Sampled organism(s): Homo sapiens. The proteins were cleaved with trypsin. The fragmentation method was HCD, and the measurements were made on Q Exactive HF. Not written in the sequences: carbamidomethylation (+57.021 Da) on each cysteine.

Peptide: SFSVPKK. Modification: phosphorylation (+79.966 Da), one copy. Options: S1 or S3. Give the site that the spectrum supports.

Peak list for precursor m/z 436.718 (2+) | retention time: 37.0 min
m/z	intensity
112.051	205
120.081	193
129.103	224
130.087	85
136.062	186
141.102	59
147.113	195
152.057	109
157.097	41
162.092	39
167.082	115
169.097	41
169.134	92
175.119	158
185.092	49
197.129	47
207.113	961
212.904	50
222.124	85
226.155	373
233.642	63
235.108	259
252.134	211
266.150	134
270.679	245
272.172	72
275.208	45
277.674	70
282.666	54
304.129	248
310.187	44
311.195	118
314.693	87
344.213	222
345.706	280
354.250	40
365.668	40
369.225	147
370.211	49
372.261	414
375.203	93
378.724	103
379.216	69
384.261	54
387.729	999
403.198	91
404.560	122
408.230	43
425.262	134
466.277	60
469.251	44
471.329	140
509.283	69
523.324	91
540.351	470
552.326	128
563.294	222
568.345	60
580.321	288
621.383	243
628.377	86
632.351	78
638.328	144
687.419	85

Agreement with b2 at 235.108 and y5 at 638.328 is found for S3 but not for S1. The modification is located at S3, i.e. SFS[Phospho]VPKK.

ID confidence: near certain, 99%
Fragment matches:
immonium F	120.081
y1-H2O	129.103
y1-NH3	130.087
y1	147.113
internal-VP-CO	169.134
internal-VP	197.129
a2	207.113
internal-PK	226.155
b2	235.108
y5-H3PO4++	270.679
y2	275.208
b3-H3PO4	304.129
y6-H3PO4++	344.213
y3-H2O	354.250
y3	372.261
parent-H3PO4++	387.729
b4-H3PO4	403.198
y4	471.329
y5-H3PO4	540.351
y5	638.328
y6-H3PO4	687.419